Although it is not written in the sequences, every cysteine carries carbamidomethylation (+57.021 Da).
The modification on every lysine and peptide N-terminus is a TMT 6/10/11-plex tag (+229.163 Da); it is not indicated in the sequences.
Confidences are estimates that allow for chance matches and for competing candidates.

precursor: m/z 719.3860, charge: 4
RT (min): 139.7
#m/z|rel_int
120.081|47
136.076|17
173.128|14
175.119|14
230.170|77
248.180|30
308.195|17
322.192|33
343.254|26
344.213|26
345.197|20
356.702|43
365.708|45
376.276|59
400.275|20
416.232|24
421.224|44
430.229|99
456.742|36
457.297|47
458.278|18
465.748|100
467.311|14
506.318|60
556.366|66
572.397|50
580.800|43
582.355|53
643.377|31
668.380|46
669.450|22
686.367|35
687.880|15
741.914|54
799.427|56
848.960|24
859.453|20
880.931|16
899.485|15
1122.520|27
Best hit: LYHSEAFTVN[Deamidated]FGDTEEAKK
Estimated probability: 0.98
Elemental formula: C122[13C]12H203N26[15N]3O40
Theoretical neutral mass: 2873.5056 Da
Mass error: +3.2 ppm
Matched intensity: 69%
Bonds covered: 14 of 18
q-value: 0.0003
Neutral mass: 2873.515 Da
Interpreted peaks: {"120.081": "imm. F", "136.076": "imm. Y", "230.170": "cleaved tag", "322.192": "b3++", "343.254": "b1+", "356.702": "b4-H2O++", "365.708": "b4++", "376.276": "y1+", "421.224": "b5-H2O++", "430.229": "b5++", "456.742": "b6-H2O++", "465.748": "b6++", "467.311": "y4++", "506.318": "b2+", "580.800": "b8-H2O++", "582.355": "y6++", "643.377": "b3+", "668.380": "y8++", "741.914": "y9++", "799.427": "y10++", "848.960": "y11++", "859.453": "b5+", "899.485": "y12++"}

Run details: The specimen is from Homo sapiens. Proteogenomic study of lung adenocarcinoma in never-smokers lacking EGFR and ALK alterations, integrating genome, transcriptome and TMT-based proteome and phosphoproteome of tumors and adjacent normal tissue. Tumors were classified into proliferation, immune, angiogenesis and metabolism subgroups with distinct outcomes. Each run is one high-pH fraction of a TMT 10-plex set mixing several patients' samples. Sample details: material: lung tissue; clinical group: never-smoker lung adenocarcinoma without EGFR or ALK alteration; extract: tryptic peptides, high-pH reversed-phase fraction, global proteome; fraction: 10. Protease used: trypsin. Peptides were fragmented with HCD and the spectra were recorded on Q Exactive.